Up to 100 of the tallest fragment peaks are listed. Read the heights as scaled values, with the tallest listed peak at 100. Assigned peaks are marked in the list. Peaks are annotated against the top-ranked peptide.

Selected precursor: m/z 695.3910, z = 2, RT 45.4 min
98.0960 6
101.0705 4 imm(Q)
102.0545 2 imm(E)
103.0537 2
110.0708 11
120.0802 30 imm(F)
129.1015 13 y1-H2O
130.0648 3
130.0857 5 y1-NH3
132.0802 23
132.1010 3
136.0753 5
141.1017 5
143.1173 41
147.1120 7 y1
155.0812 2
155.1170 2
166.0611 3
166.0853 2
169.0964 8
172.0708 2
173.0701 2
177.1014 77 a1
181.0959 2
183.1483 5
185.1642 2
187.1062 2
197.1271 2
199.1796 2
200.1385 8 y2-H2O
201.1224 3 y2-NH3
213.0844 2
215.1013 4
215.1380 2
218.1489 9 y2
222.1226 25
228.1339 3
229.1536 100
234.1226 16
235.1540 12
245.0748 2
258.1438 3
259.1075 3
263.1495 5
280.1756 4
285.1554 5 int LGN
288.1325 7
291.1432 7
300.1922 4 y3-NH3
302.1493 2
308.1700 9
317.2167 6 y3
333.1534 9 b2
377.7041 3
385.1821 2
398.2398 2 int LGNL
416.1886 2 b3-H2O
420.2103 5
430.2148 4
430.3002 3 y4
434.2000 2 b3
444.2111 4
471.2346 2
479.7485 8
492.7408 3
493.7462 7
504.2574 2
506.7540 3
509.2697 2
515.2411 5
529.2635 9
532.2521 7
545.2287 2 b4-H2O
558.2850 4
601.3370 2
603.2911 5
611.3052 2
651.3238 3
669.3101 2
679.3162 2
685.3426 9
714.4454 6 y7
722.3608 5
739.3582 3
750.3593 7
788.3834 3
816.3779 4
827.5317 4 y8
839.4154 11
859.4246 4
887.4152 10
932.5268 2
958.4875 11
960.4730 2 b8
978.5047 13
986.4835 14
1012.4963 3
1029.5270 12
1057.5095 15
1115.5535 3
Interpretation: [Carbamidomethyl]-FQTELGNLLVAK
Probability correct: 75%
Other contenders: none of these (25%)

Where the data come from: Protein cleavage by trypsin. Fragmentation technique: HCD.